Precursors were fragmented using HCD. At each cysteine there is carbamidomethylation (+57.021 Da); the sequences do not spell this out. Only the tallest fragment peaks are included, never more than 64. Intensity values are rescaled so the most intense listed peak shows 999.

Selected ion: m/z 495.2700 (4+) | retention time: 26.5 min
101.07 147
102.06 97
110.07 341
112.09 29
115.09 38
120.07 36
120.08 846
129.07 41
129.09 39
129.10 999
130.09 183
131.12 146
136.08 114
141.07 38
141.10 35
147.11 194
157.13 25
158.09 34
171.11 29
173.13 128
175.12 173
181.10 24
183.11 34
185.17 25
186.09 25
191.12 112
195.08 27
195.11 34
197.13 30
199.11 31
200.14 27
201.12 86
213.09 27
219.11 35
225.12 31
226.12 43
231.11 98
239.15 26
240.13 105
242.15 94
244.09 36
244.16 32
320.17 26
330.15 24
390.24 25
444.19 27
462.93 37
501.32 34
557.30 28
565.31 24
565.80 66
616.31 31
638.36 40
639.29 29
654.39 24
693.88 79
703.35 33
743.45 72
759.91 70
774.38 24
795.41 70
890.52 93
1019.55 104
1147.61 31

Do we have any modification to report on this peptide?
No, there is none to report.

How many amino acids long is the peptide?
It contains 16 residues.

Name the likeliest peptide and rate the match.
IQFADQKQEFNKRPTK, 0.99

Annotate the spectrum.
y1 = 147.11, y4 = 501.32, y6 = 743.45, y7 = 890.52, y8 = 1019.55, y9 = 1147.61, y10(2+) = 638.36, y12(2+) = 759.91, y13(2+) = 795.41, b2 = 242.15, b6 = 703.35, y1-H2O = 129.10, y1-NH3 = 130.09, y9-H2O(2+) = 565.31, y9-NH3(2+) = 565.80, y11-NH3(2+) = 693.88, b2-NH3 = 225.12, imm. Q = 101.07, imm. E = 102.06, imm. R-NH3 = 112.09, imm. F = 120.08

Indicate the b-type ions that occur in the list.
b2 and b6.

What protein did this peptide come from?
Adenosylhomocysteinase 3 (AHCYL2, Q96HN2), residues 123 to 138.